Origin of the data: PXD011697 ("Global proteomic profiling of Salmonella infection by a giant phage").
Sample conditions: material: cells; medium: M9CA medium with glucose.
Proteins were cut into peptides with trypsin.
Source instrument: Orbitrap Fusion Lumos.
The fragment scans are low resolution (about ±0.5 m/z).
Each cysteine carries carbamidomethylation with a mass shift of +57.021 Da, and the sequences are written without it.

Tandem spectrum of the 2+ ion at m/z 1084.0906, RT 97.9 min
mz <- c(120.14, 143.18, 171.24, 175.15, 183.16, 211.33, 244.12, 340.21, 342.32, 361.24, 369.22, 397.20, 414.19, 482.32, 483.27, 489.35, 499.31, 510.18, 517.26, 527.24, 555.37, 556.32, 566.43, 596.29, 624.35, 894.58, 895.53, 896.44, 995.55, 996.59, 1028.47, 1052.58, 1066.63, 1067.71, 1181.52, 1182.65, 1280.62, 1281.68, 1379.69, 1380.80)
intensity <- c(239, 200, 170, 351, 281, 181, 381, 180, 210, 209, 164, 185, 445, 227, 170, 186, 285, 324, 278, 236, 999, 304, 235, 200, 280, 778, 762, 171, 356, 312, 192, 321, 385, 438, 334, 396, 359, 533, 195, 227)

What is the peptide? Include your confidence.
GLENINFVVDATPLEPVALR
Assignment confidence: 0.99

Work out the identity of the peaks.
120.14 F immonium
143.18 a2
171.24 b2
175.15 y1
397.20 b4-NH3
414.19 b4
499.31 a5
510.18 b5-NH3
527.24 b5
555.37 y5
556.32 y5 isotope
624.35 b6-NH3
894.58 y8
995.55 y9
1066.63 y10
1181.52 y11
1280.62 y12
1379.69 y13

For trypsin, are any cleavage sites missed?
No.

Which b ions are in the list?
b2, b4 and b5.

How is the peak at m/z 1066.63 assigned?
Ion y10 is the peak at m/z 1066.63: the last 10 residues (ATPLEPVALR), charge 1+.